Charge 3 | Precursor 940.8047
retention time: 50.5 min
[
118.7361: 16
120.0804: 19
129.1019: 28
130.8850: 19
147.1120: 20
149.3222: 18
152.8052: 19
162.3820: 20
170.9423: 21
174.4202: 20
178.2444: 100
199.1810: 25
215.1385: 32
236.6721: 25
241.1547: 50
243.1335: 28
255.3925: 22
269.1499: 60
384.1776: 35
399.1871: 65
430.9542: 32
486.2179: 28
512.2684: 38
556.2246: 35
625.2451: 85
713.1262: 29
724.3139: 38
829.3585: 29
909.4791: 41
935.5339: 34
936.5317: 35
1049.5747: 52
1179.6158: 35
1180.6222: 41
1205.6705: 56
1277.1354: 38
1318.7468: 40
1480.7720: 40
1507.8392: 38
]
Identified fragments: y(1) +K (147.1120) | y(7) (909.4791) | y(8)++ +N (512.2684) | y(10) +GV (1179.6158) | y(13) +STL (1480.7720) | b(2) +[Delta:H(2)C(2)]-IE (269.1499) | b(3) +D (384.1776) | b(5) +DG (556.2246) | b(8) +SVS (829.3585) | y(1)-H2O (129.1019) | b(6)-H2O (625.2451) | b(7)-H2O (724.3139) | a(2) (241.1547) | internal PVSD (399.1871) | y(10) isotope (1180.6222)
Peptide: [Delta:H(2)C(2)]-IEDDGSVSPVSDISTLGVNPNYLM[Oxidation]KK [doubtful]
Observed mass: 2819.392 Da

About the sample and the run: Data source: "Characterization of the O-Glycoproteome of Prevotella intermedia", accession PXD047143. Species: Prevotella intermedia ATCC 25611 = DSM 20706. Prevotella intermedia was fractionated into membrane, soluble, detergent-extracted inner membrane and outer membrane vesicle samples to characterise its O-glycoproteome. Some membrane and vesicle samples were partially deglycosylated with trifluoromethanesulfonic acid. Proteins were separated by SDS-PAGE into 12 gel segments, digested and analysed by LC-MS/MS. Experimental condition: strain: ATCC 25611. Protease for the digest: trypsin. Instrument of acquisition: Orbitrap Fusion Lumos.